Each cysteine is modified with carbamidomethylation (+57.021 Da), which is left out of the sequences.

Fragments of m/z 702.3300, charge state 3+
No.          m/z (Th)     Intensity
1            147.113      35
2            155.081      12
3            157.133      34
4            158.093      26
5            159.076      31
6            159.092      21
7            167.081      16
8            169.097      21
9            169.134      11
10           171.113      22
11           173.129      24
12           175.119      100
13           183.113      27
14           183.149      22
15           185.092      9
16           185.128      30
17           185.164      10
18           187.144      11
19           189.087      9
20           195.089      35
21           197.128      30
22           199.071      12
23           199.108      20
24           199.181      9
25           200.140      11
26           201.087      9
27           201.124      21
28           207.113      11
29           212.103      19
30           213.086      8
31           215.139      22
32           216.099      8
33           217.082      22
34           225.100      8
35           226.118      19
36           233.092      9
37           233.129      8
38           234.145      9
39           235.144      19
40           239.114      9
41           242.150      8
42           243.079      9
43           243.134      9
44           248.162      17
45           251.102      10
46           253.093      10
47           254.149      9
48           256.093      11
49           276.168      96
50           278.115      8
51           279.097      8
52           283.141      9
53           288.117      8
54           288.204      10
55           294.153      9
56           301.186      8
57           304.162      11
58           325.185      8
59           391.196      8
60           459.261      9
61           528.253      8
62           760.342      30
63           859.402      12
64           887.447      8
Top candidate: LASAEMQGSELQVTMHDTR as its M+1 isotope
Confidence: 85%
Runners-up: something unlisted (confidence 15%)
Formula: C85H142N26O32S2
Theoretical neutral mass: 2102.9725 Da
Intensity explained: 33%
Bonds covered: 7 of 18
Source protein: Basal cell adhesion molecule (BCAM, P50895)
Location: 78-96
Observed mass: 2103.968 Da (M+1 peak)
Order not fixed by the main ion series: L1-A2, S3-Q12, T14-M15
Labelled peaks:
y1 175.119
y2 276.168
y3 391.196
y4 528.253
y6 760.342
y7 859.402
b2 185.128
y1-NH3 158.093
b3-H2O 254.149
b4-H2O 325.185
a2 157.133
int(SAE) 288.117

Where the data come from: The specimen is from Homo sapiens. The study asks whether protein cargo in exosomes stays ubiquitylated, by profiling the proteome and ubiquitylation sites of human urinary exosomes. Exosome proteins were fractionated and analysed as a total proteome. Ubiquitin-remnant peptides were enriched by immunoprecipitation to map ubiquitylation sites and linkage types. The sample: material: urinary exosomes. enzyme=trypsin. Fragmentation type: HCD.